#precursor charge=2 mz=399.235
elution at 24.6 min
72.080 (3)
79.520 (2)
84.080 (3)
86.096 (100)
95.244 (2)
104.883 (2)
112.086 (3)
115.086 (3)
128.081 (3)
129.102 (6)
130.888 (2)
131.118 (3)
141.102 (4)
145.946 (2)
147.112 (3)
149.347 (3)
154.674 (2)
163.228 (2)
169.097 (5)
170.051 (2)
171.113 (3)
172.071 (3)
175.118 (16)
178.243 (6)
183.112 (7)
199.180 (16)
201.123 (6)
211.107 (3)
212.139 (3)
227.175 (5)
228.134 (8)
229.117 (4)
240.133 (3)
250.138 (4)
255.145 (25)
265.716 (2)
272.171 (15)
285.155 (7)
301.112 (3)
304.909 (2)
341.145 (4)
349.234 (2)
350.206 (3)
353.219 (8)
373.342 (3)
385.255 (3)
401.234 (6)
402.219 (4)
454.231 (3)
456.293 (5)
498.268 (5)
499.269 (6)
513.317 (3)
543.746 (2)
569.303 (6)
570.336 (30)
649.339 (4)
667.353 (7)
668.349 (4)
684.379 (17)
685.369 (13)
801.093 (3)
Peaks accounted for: 175.118 y1 +R | 272.171 y2 +P | 513.317 y5 +LGA | 570.336 y6 +G | 684.379 y7 +N | 228.134 b2 +IN | 285.155 b3 +G | 255.145 y2-NH3 | 667.353 y7-NH3 | 211.107 b2-NH3 | 141.102 int. AP-CO | 169.097 int. AP | 171.113 int. GL | 172.071 int. NG | 86.096 imm. L/I | 112.086 imm. R-NH3
Candidates:
1. INGLGAPR (prob. 0.95)
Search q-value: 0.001; Measured neutral mass: 796.455 Da; Order not fixed by the main ion series: L4-A6

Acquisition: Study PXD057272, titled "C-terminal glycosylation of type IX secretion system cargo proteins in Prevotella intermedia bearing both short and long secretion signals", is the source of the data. The origin of the sample is Prevotella intermedia ATCC 25611 = DSM 20706. The sample: strain: ATCC 25611; medium: brain-heart infusion and tryptic soy broth with hemin, vitamin K and cysteine; time: 24 h growth. Enzyme used for proteolysis: trypsin. Mass spectrometer used: Orbitrap Fusion Lumos.